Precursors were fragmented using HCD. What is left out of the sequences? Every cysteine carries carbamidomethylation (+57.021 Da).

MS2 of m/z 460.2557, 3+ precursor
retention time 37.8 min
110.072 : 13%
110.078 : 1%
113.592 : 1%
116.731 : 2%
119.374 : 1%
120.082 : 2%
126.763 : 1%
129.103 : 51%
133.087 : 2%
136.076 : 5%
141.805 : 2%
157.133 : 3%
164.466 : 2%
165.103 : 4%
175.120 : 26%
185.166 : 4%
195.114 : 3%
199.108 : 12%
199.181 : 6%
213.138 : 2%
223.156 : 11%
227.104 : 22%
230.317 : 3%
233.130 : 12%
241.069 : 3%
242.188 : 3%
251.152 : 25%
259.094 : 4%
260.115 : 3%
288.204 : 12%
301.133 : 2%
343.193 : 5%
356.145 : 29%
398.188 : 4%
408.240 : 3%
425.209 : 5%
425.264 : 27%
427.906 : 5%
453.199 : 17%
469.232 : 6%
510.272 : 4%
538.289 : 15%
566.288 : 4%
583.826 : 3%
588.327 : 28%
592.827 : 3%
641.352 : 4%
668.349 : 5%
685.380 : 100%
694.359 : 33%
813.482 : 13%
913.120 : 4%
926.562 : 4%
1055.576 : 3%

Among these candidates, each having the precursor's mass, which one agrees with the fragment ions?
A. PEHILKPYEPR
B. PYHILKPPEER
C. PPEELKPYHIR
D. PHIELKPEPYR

(C)

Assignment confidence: 0.99
Interpreted peaks: 110.072 Imm-H, 136.076 Imm-Y, 175.120 y1, 195.114 b2, 199.108 internal-PE-28, 213.138 y3(2+), 223.156 internal-HI-28, 227.104 internal-PE, 242.188 internal-LK, 251.152 internal-HI, 259.094 internal-EE, 288.204 y2, 301.133 internal-YH, 343.193 y5(2+), 356.145 internal-PEE, 408.240 y3-17, 425.264 y3, 427.906 y10(3+), 453.199 b4, 469.232 internal-PEEL, 538.289 a5, 566.288 b5, 583.826 y9-18(2+), 588.327 y4, 592.827 y9(2+), 641.352 y10(2+), 668.349 y5-17, 685.380 y5, 813.482 y6, 926.562 y7